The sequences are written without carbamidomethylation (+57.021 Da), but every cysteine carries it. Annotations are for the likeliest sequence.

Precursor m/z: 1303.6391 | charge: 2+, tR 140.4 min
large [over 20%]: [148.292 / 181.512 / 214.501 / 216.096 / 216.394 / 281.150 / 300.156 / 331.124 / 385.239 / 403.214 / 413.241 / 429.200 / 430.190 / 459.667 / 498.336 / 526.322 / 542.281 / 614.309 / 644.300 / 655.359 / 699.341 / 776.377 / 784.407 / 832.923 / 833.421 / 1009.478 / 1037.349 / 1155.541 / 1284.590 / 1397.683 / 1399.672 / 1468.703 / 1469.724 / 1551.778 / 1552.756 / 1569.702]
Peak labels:
216.096,internal SGA
281.150,y(2)
300.156,b(3)
331.124,internal DSGA
413.241,b(4)
429.200,internal EALD
526.322,b(5)
655.359,b(6)
784.407,b(7)
1009.478,b(9)-NH3
1155.541,b(10)
1284.590,b(11)
1397.683,b(12)
1468.703,b(13)
1551.778,b(14)-H2O
1552.756,b(14)-NH3
Proposed sequence: LADLLEENQEELATIEALDSGAVY
Probability: 90%
Calculated mass: 2605.2647 Da; From protein: Mitochondrial 10-formyltetrahydrofolate dehydrogenase (ALDH1L2, Q3SY69); Species: Homo sapiens; Observed mass: 2605.264 Da; Residues whose order the peaks leave open: L1-D3, N8-E10, T14-A22, V23-Y24

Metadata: Taxonomy: Homo sapiens. Sample conditions: strain: HEK293T; material: cells; genotype: overexpression of FLAG-tagged LARS; extract: anti-FLAG affinity purification, in-gel digest of LARS band. Peptides were produced with trypsin as the protease. Instrument for these spectra: Orbitrap Eclipse.